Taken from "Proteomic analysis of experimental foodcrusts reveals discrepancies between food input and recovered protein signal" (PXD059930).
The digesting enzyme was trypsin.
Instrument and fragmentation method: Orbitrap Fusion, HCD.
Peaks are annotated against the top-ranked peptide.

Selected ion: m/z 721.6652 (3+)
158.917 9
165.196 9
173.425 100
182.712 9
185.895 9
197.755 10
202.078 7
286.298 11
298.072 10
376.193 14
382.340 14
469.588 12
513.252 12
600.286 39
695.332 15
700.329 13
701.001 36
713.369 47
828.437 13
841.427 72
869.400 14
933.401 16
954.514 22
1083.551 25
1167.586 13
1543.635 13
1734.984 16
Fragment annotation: 376.193 is y3 | 513.252 is y4 | 600.286 is y5 | 700.329 is parent-CH4SO+++ | 713.369 is y6 | 841.427 is y7 | 869.400 is b8-CH4SO | 933.401 is b8 | 954.514 is y8 | 1083.551 is y9
Proposed sequence: KM[Oxidation]EGDLNEM[Oxidation]EIQLSHSNR
Confidence in the match: high
Molecular formula: C86H143N27O34S2; Calculated monoisotopic mass: 2161.9732 Da; Error: +0.3 ppm